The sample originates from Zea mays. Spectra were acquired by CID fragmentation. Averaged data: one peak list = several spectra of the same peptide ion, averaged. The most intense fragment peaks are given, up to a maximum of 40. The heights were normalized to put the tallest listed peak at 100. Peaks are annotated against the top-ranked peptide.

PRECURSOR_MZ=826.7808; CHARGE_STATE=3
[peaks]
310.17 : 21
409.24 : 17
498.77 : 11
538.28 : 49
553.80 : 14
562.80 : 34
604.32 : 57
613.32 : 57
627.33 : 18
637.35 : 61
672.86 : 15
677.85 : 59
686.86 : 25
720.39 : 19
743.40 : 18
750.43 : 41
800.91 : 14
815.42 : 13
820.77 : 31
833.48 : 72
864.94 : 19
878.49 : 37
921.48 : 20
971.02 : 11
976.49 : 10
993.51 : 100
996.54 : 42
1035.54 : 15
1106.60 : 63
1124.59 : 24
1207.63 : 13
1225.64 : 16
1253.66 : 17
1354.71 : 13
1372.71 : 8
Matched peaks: y2 (310.17); y3 (409.24); y4 (538.28); y5 (637.35); y6 (750.43); y7 (878.49); y8 (993.51); y9 (1106.60); y9^2+ (553.80); y10 (1253.66); y10^2+ (627.33); y11 (1354.71); y11^2+ (677.85); b6 (720.39); b7 (833.48); b8 (996.54); b8^2+ (498.77); b9 (1124.59); b9^2+ (562.80); b10 (1225.64); b10^2+ (613.32); b11 (1372.71); b11^2+ (686.86); b12^2+ (743.40); b13^2+ (800.91); b14^2+ (864.94); b15^2+ (921.48); b16^2+ (971.02); b17^2+ (1035.54); y8-17 (976.49); b10-18 (1207.63); b10-18^2+ (604.32); parent-18^3+ (820.77)
Rank 1: LILHENIYQTFLDQLVEVYK
ID confidence: confident, 99%
Modified residues: none
Calculated monoisotopic mass: 2477.3206 Da
Matched intensity: 97%
Bonds covered: 13 of 19